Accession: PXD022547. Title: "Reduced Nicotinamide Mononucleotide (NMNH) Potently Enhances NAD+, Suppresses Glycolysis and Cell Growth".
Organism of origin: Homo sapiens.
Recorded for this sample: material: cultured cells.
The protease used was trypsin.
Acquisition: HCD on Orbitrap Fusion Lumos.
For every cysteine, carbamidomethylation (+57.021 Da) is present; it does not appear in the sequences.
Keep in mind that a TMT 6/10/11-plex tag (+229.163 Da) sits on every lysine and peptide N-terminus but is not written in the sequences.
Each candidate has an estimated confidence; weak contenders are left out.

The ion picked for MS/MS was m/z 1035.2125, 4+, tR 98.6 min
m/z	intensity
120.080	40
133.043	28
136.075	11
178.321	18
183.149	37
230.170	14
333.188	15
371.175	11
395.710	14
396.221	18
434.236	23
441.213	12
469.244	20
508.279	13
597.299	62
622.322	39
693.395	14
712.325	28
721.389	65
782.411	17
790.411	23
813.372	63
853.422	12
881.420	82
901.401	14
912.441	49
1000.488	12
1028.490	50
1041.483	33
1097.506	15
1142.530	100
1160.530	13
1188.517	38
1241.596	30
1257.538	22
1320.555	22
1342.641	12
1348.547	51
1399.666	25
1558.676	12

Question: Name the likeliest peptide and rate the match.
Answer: FMNVCFCCPIGQGYGLTESCGAGTVTEVTDYTTGR (high)

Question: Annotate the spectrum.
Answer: 120.080 = imm. F, 133.043 = imm. C(cam), 136.075 = imm. Y, 230.170 = tag ion, 333.188 = y3+, 371.175 = internal-CPI, 396.221 = internal-PIGQ, 434.236 = y4+, 508.279 = b2+, 597.299 = y5+, 622.322 = b3+, 693.395 = a4+, 712.325 = y6+, 721.389 = b4+, 813.372 = y7+, 853.422 = a5+, 881.420 = b5+, 912.441 = y8+, 1000.488 = a6+, 1028.490 = b6+, 1041.483 = y9+, 1142.530 = y10+, 1160.530 = y22-H2O++, 1188.517 = b7+, 1241.596 = y11+, 1320.555 = a8+, 1342.641 = y12+, 1348.547 = b8+, 1399.666 = y13+, 1558.676 = b10+

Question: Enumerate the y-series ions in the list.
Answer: y3, y4, y5, y6, y7, y8, y9, y10, y11, y12 and y13.

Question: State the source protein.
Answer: Long-chain-fatty-acid--CoA ligase 4 (ACSL4, O60488), residues 453 to 487.